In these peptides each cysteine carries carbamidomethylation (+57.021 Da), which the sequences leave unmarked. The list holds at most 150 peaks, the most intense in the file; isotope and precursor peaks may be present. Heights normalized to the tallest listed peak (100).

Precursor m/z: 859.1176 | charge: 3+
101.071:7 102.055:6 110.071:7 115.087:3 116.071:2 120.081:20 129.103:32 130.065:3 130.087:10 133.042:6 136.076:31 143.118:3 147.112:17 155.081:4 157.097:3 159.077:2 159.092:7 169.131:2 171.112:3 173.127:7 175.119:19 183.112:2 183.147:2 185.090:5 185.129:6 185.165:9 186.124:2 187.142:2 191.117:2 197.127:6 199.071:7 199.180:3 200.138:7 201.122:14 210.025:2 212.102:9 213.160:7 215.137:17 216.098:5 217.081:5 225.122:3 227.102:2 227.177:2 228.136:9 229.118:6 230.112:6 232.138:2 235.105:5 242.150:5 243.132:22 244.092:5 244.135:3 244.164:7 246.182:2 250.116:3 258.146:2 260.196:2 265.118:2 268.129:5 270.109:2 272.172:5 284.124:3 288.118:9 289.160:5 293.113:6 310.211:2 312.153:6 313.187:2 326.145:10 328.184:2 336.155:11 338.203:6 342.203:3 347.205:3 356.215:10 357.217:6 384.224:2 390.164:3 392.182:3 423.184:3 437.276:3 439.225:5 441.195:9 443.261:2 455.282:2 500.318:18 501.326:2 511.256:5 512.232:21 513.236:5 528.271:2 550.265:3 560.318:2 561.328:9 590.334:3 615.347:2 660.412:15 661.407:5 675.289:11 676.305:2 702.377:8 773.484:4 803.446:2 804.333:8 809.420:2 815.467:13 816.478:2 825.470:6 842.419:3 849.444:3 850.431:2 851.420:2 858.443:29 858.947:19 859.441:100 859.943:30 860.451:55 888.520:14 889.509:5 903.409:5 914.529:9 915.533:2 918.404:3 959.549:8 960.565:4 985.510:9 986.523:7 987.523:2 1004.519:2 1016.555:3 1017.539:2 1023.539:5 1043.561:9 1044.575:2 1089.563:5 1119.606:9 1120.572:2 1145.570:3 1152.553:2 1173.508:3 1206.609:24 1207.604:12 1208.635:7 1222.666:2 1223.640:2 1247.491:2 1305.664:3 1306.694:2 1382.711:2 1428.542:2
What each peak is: 175.119: y1, 347.205: y3, 561.328: y5, 660.412: y6, 773.484: y7, 888.520: y8, 959.549: y9, 1206.609: y11, 1305.664: y12, 342.203: b6++, 825.470: b8, 985.510: b9, 443.261: y4-NH3, 1152.553: b11-NH3, 101.071: imm. Q, 102.055: imm. E, 133.042: imm. C(cam), 1207.604: y11 isotope
Ranking:
- IKAQLEAACPSTVSCADIVTLATR (99%)
Mods: only the fixed ones; Formula: C108H187N31O37S2; Monoisotopic mass: 2574.3146 Da; Mass error: +6.4 ppm; Cleavages seen: 12 of 23; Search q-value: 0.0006; Taxon: Arabidopsis thaliana; Residues whose order the peaks leave open: I1-E6, P10-T12, S14-C15, T20-L21, A22-T23

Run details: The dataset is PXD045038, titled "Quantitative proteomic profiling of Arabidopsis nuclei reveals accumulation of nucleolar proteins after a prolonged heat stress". organism=Arabidopsis thaliana. Recorded for this sample: strain: Col-0; material: seedling nuclei; time: 15-day-old seedlings; medium: MS medium with 1% sucrose; extract: nuclear protein extract. Protease used: trypsin. Instrument of acquisition: Q Exactive Plus.